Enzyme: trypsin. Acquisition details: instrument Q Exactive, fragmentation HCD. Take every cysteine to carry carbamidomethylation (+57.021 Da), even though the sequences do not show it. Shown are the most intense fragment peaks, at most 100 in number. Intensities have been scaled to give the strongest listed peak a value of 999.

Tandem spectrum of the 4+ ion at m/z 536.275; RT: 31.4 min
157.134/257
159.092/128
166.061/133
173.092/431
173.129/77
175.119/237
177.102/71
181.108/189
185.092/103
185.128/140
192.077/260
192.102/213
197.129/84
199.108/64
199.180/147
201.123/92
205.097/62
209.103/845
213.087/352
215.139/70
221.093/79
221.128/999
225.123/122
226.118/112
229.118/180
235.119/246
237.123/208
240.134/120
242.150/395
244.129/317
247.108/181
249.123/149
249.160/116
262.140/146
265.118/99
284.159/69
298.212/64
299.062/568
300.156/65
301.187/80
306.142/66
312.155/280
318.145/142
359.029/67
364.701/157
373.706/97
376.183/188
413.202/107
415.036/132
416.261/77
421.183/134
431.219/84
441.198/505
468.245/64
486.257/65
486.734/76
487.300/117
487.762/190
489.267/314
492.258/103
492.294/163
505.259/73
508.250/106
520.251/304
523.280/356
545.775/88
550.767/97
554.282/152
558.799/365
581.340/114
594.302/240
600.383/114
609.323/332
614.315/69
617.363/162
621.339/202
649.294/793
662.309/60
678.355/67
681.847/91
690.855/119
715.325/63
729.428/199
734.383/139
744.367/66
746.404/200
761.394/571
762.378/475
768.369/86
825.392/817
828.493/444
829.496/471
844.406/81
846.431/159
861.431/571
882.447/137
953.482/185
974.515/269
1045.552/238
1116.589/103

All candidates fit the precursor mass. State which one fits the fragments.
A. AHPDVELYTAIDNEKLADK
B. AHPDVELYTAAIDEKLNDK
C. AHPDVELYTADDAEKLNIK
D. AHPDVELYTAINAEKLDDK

Best fit: B
Matched fragment ions of the b and y series: 12 for A, 21 for B, 11 for C and 12 for D.

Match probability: 0.99
Fragment matches: {"181.108": "a2", "209.103": "b2", "244.129": "y2-H2O", "262.140": "y2", "300.156": "int(AID)", "312.155": "int(PDV)", "364.701": "y6-H2O²⁺", "373.706": "y6²⁺", "376.183": "y3", "421.183": "b4", "431.219": "y7²⁺", "441.198": "int(PDVE)", "486.257": "int(IDEK)", "487.762": "y8²⁺", "489.267": "y4", "492.258": "a5", "520.251": "b5", "523.280": "y9²⁺", "554.282": "int(PDVEL)", "558.799": "y10²⁺", "609.323": "y11²⁺", "617.363": "y5", "649.294": "b6", "681.847": "y12-H2O²⁺", "690.855": "y12²⁺", "734.383": "a7", "744.367": "b7-H2O", "746.404": "y6", "762.378": "b7", "844.406": "y7-NH3", "861.431": "y7", "974.515": "y8", "1045.552": "y9", "1116.589": "y10"}
Likely co-fragmented peptide: TFGM(+15.99)EGLFR (2+), giving y1 175.119, b2 249.123, b3 306.142, y4 492.294, y5 621.339, y6 768.369, y7 825.392